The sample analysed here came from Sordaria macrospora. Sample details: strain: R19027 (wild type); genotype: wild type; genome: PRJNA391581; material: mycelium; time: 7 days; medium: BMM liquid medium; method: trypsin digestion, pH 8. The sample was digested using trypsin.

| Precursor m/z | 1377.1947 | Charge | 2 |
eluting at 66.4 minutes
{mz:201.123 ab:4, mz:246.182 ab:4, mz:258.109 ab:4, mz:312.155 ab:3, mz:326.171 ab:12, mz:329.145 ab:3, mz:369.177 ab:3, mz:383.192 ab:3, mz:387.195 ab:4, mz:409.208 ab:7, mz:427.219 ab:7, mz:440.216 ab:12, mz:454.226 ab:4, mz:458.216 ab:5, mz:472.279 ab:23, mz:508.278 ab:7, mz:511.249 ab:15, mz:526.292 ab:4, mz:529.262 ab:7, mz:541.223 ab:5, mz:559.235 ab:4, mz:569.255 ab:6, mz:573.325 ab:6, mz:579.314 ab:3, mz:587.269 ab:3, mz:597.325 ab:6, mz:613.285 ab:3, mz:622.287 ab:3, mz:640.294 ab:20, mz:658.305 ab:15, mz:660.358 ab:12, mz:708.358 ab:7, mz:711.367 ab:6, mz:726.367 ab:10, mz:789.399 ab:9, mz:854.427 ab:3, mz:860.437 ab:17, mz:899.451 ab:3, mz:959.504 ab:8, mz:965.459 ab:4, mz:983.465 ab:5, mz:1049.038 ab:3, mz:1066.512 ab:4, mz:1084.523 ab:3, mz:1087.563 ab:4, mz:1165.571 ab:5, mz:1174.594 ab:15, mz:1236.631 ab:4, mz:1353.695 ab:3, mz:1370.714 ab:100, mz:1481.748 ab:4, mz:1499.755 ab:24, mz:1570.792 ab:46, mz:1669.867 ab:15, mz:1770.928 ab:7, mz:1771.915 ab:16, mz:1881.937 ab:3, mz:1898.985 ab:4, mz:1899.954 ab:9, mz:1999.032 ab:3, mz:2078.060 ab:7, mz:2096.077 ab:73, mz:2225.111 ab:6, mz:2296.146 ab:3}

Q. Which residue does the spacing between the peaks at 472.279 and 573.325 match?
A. Delta = 101.046; match: threonine (T) (residue mass 101.048).

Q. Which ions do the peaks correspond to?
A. 201.12 b2, 246.18 y2, 258.11 int. ADA, 326.17 int. EPV, 329.15 int. ADAA, 369.18 b4-H2O, 427.22 int. PVET, 440.22 b5-H2O, 472.28 y4, 511.25 b6-H2O, 529.26 b6, 573.33 y5, 597.33 int. PVETVA, 640.29 b7-H2O, 658.31 b7, 660.36 y6, 789.40 y7, 854.43 b9, 860.44 y8, 959.50 y9, 965.46 b10-H2O, 983.47 b10, 1066.51 b11-H2O, 1084.52 b11, 1087.56 y10, 1165.57 b12-H2O, 1174.59 y11, 1353.70 y13-NH3, 1370.71 y13, 1481.75 y14-H2O, 1499.76 y14, 1570.79 y15, 1669.87 y16, 1770.93 y17, 1881.94 y18-H2O, 1899.95 y18, 1999.03 y19, 2078.06 y20-H2O, 2096.08 y20, 2225.11 y21, 2296.15 y22

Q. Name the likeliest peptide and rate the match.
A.
1) TVADAAEPVETVAEPVSQVAESTPEVK (99%)